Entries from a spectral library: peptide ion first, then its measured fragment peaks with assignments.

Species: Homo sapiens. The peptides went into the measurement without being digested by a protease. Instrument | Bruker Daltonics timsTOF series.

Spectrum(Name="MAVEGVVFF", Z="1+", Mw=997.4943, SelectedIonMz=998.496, mz=np.array([219.151, 240.168, 256.161, 286.134, 300.095, 302.140, 313.155, 332.122, 333.179, 339.199, 355.187, 356.196, 357.200, 359.168, 367.188, 368.178, 371.128, 383.585, 385.194, 388.186, 389.141, 399.179, 411.208, 413.217, 417.167, 426.182, 428.246, 430.245, 431.202, 439.252, 443.194, 449.217, 456.243, 459.222, 463.216, 470.206, 472.218, 484.270, 485.241, 488.216, 494.230, 495.258, 498.233, 510.281, 516.238, 517.228, 527.314, 530.268, 532.291, 536.207, 541.268, 542.259, 546.288, 549.261, 555.305, 556.316, 559.286, 568.309, 569.269, 570.328, 582.272, 587.281, 595.370, 601.334, 604.304, 606.304, 610.346, 615.321, 632.287, 635.285, 641.341, 645.303, 649.336, 652.229, 658.352, 660.340, 668.327, 684.368, 686.345, 688.344, 690.319, 702.374, 706.356, 716.361, 734.348, 754.351, 775.438, 796.401, 798.414, 807.298, 815.410, 833.416, 837.405, 872.484, 880.485, 885.465, 886.390, 905.283, 950.367, 980.484]), h=np.array([2, 5, 2, 16, 2, 4, 5, 2, 2, 3, 2, 4, 5, 5, 5, 4, 2, 2, 11, 2, 5, 5, 3, 11, 4, 3, 14, 4, 22, 5, 3, 4, 32, 6, 3, 15, 7, 11, 17, 53, 7, 4, 3, 4, 3, 5, 5, 5, 8, 4, 8, 26, 4, 4, 23, 4, 42, 6, 23, 2, 7, 100, 3, 2, 3, 5, 2, 8, 2, 4, 13, 5, 3, 2, 17, 3, 8, 2, 25, 15, 3, 7, 10, 6, 14, 3, 5, 4, 2, 5, 4, 9, 2, 4, 6, 2, 2, 2, 2, 2]), ion=["", "", "internal GVV", "internal VEG", "", "b3", "y2", "", "", "", "", "", "", "", "", "", "", "", "", "", "", "", "", "", "", "", "", "", "b4", "", "", "", "", "", "", "b5-H2O", "", "", "", "b5", "", "", "", "", "", "", "", "", "", "", "", "", "", "", "", "", "a6", "y5", "b6-H2O", "", "", "b6", "", "", "", "", "", "", "", "", "", "", "", "", "a7", "", "b7-H2O", "", "b7", "", "", "", "", "", "", "", "", "y7", "", "", "b8-H2O", "b8", "", "", "", "", "", "", "", "p-H2O"])
Estimated confidence: 99%

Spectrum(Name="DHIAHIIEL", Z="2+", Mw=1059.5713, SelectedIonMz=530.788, mz=np.array([225.091, 235.076, 243.129, 253.089, 261.138, 287.634, 322.181, 330.180, 335.676, 348.167, 364.229, 366.172, 374.222, 379.235, 409.217, 415.227, 419.201, 421.198, 435.266, 437.211, 440.240, 442.238, 447.254, 458.214, 471.125, 476.238, 493.264, 496.246, 521.780, 522.271, 528.260, 544.337, 546.272, 548.357, 550.303, 556.257, 562.340, 564.308, 573.326, 574.080, 574.268, 579.299, 582.311, 588.683, 594.343, 600.319, 604.304, 620.335, 624.368, 641.349, 648.371, 655.323, 659.352, 669.343, 670.333, 677.391, 686.410, 687.352, 691.423, 695.410, 711.379, 713.415, 715.160, 715.378, 741.462, 750.386, 752.420, 757.426, 761.188, 769.266, 772.439, 782.410, 786.413, 787.392, 790.477, 796.112, 798.478, 800.435, 802.281, 808.491, 810.425, 829.435, 841.436, 848.420, 857.450, 867.468, 869.266, 876.453, 901.478, 911.476, 917.460, 929.475, 1023.508, 1060.561, 1341.626, 1366.716, 1375.700, 1526.731, 1699.931, 1704.978]), h=np.array([1, 1, 7, 9, 3, 10, 5, 4, 2, 1, 2, 14, 3, 2, 1, 2, 2, 2, 6, 20, 1, 2, 2, 1, 2, 1, 2, 2, 1, 5, 3, 2, 32, 3, 3, 9, 2, 4, 3, 2, 100, 2, 2, 1, 2, 2, 2, 2, 3, 5, 2, 1, 11, 4, 2, 4, 1, 81, 2, 2, 1, 1, 1, 1, 2, 1, 1, 2, 1, 1, 10, 2, 3, 1, 1, 1, 2, 36, 3, 4, 2, 1, 1, 2, 4, 2, 1, 2, 7, 3, 3, 34, 2, 10, 3, 2, 5, 2, 1, 2]), ion=["a2", "b2-H2O", "y2-H2O", "b2", "y2", "b5²⁺", "internal HIA", "", "", "b3-H2O", "internal HII", "b3", "y3", "", "a4", "", "b4-H2O", "", "internal IAHI", "b4", "", "", "", "", "", "", "", "", "p-H2O²⁺", "p-NH3²⁺", "", "", "a5", "", "", "b5-H2O", "", "", "", "", "b5", "", "", "", "", "", "", "", "y5", "", "", "", "a6", "b6-H2O", "", "y6-H2O", "", "b6", "", "y6", "", "", "", "", "", "", "", "", "", "", "a7", "b7-H2O", "", "", "y7-H2O", "", "", "b7", "", "y7", "", "", "", "", "", "", "", "", "a8", "b8-H2O", "", "b8", "", "p", "", "", "", "", "", ""])
Estimated confidence: 99%